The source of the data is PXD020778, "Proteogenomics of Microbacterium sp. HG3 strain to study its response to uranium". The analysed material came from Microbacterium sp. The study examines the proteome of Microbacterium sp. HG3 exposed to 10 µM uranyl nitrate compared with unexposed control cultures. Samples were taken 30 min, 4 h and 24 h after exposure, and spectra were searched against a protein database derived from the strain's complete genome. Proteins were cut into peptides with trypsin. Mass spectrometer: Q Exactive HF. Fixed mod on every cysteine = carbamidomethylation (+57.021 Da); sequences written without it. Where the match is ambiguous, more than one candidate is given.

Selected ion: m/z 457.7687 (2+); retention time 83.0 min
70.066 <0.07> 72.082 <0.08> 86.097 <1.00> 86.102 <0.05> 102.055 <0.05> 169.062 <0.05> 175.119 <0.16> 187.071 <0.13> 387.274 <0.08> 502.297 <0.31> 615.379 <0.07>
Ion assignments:
  86.097 imm L/I
  502.297 y4
  175.119 y1
  187.071 b2
  72.082 imm V
  387.274 y3
  615.379 y5
  102.055 a1
  169.062 b2-H2O
Best candidate: EGLLDVLR (confident)
Mods: none
Mass error: -0.5 ppm
Cleavages seen: 5 of 7
Precursor neutral mass: 913.523 Da
Order taken from the database: E1-G2, V6-L7